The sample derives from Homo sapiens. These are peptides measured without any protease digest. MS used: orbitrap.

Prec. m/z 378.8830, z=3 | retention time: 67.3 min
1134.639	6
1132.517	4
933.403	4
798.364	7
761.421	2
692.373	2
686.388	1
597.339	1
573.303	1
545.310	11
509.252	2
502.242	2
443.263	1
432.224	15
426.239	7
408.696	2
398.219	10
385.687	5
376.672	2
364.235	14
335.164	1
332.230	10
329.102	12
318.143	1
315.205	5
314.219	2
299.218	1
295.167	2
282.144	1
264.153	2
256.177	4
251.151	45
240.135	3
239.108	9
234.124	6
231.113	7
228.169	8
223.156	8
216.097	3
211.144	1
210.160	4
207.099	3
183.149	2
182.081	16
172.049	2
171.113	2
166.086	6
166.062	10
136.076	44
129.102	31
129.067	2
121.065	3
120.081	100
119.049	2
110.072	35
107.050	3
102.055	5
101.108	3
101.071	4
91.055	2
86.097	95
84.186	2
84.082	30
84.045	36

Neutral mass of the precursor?
The expression (m/z − 1.00728) × 3 evaluates to 1133.627 Da.

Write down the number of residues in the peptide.
The peptide is 9 residues long.

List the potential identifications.
KVSQFIHLY (high, 99%)

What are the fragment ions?
84.045: Q-17 immonium
84.082: K-17 immonium
86.097: L/I immonium
101.071: Q immonium
101.108: a1
110.072: H immonium
120.081: F immonium
136.076: Y immonium
182.081: y1
210.160: b2-18
211.144: b2-17
216.097: int(SQ)
223.156: int(IH-28)
228.169: b2
251.151: int(IH)
295.167: y2
315.205: b3
364.235: int(IHL)
398.219: int(FIH)
426.239: b4-17
432.224: y3
443.263: b4
545.310: y4
573.303: b5-17
686.388: b6-17
692.373: y5
1134.639: parent

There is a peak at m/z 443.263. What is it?
m/z 443.263 corresponds to b4, i.e. the first 4 residues (KVSQ), charge 1+.

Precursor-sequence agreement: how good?
Calculation gives m/z 378.8817, hence an error of +3.4 ppm.

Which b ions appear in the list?
b2, b3 and b4.